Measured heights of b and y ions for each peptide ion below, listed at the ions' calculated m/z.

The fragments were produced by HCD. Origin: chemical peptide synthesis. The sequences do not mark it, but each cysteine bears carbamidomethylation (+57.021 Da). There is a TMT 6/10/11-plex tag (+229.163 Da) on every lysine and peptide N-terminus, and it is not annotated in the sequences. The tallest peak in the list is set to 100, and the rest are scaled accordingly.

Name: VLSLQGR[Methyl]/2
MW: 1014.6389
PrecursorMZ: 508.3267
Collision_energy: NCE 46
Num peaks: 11
189.135 66 y1
246.156 10 y2
329.239 61 b1
374.215 6 y3
442.323 45 b2
487.299 6 y4
529.355 100 b3
574.331 17 y5
642.439 18 b4
687.415 23 y6
770.497 7 b5

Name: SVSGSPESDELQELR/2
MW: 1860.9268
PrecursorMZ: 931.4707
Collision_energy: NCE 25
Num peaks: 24
175.119 42 y1
288.203 66 y2
317.202 36 b1
416.271 59 b2
503.303 33 b3
545.304 7 y4
560.324 19 b4
647.356 83 b5
658.388 38 y5
787.431 100 y6
873.452 36 b7
902.458 10 y7
960.484 11 b8
989.490 36 y8
1075.510 93 b9
1204.553 33 b10
1215.585 63 y10
1302.617 11 y11
1317.637 17 b11
1359.639 26 y12
1445.696 10 b12
1446.671 56 y13
1574.738 36 b13
1687.822 17 b14

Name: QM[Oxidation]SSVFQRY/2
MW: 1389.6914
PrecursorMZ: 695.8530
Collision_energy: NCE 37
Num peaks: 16
182.081 14 y1
338.182 16 y2
358.229 100 b1
466.241 12 y3
505.264 12 b2
592.296 10 b3
605.316 12 b8(2+)
613.309 21 y4
679.328 37 b4
712.378 21 y5
778.397 48 b5
799.410 71 y6
886.442 62 y7
925.465 21 b6
1033.477 3 y8
1053.524 5 b7

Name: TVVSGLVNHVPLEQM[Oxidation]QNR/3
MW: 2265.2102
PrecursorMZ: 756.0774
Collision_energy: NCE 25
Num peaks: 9
516.251 6 y8(2+)
568.835 88 b9(2+)
618.369 94 b10(2+)
786.492 12 b6
885.561 12 b7
968.507 12 y17(2+)
999.604 24 b8
1031.494 100 y8
1130.562 6 y9

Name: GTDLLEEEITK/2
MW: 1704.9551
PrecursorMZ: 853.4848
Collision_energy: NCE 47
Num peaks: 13
287.192 12 b1
376.276 22 y1
388.239 8 b2
477.323 13 y2
503.266 100 b3
590.407 6 y3
616.350 27 b4
719.450 2 y4
729.434 13 b5
848.493 3 y5
858.477 11 b6
987.520 9 b7
1116.562 4 b8

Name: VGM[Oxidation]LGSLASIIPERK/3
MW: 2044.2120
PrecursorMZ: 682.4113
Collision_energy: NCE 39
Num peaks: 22
266.692 4 y2(2+)
329.239 5 b1
376.276 5 y1
379.740 3 y4(2+)
386.260 2 b2
436.282 1 y5(2+)
492.824 1 y6(2+)
532.377 1 y2
533.295 1 b3
571.858 1 y8(2+)
628.400 2 y9(2+)
661.419 100 y3
671.916 1 y10(2+)
700.427 3 y11(2+)
703.401 2 b5
756.969 2 y12(2+)
758.472 6 y4
790.433 3 b6
871.556 2 y5
903.517 1 b7
1071.672 2 y7
1142.709 1 y8

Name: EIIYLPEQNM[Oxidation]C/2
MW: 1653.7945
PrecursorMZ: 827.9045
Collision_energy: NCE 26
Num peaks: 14
179.048 3 y1
326.084 18 y2
359.213 3 b1
440.127 15 y3
472.297 7 b2
568.185 4 y4
585.381 15 b3
748.444 37 b4
794.281 47 y6
861.528 100 b5
907.365 8 y7
1087.624 11 b7
1215.682 7 b8
1329.725 3 b9